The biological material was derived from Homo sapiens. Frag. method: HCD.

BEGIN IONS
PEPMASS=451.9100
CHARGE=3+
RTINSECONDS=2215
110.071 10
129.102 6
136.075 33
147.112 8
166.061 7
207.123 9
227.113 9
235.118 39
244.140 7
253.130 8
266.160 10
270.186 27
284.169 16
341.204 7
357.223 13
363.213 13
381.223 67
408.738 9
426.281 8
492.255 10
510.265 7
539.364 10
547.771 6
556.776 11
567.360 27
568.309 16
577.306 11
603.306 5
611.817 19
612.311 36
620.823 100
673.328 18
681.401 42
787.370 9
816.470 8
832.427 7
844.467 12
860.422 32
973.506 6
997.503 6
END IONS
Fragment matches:
Imm-H: 110.07
y1-H2O+: 129.10
Imm-Y: 136.08
y1+: 147.11
int(PH-CO): 207.12
int(PH): 235.12
int(SR): 244.14
y2-H2O+: 266.16
y2+: 284.17
b6++: 341.20
b3+: 357.22
y3-H2O+: 363.21
y3+: 381.22
y4-H2O+: 492.26
y4+: 510.27
a5+: 539.36
b5+: 567.36
y9++: 577.31
y10-H2O++: 611.82
y10-NH3++: 612.31
y10++: 620.82
y5+: 673.33
b6+: 681.40
y6+: 787.37
a7+: 816.47
b7+: 844.47
b8+: 973.51
y8+: 997.50
Proposed sequence: LSRPLNYEPHK
Probability: 90%
PTMs: none
Theoretical neutral mass: 1352.7201 Da
Bond coverage: 9 of 10
Protein match: Nucleolar and spindle-associated protein 1 (NUSAP1, Q9BXS6)
Location: 364-374
Taxon: Homo sapiens
Residues the ladder does not order: P4-L5